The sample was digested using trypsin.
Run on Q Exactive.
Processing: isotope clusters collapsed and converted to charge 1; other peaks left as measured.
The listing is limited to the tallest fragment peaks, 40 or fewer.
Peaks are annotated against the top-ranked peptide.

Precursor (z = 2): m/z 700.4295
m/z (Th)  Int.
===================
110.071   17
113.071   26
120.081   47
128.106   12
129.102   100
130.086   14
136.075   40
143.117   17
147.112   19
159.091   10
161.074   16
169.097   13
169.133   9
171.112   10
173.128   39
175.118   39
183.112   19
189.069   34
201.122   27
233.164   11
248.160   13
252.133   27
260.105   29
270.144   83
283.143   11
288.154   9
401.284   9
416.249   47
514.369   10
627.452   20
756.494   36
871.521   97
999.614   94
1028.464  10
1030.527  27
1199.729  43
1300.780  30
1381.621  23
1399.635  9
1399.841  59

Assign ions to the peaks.
- y1 +R, 175.118
- y3 +II, 401.284
- y4 +L, 514.369
- y5 +L, 627.452
- y6 +E, 756.494
- y7 +D, 871.521
- y8 +K, 999.614
- y10 +SL, 1199.729
- y11 +T, 1300.780
- b2 +VT, 201.122
- b3 +S, 288.154
- b2-H2O, 183.112
- b3-H2O, 270.144
- a2, 173.128
- parent, 1399.841

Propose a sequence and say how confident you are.
VTSLKDELLIIR - 99%

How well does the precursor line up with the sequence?
The m/z should be 700.4296 in theory, so the error is -0.1 ppm.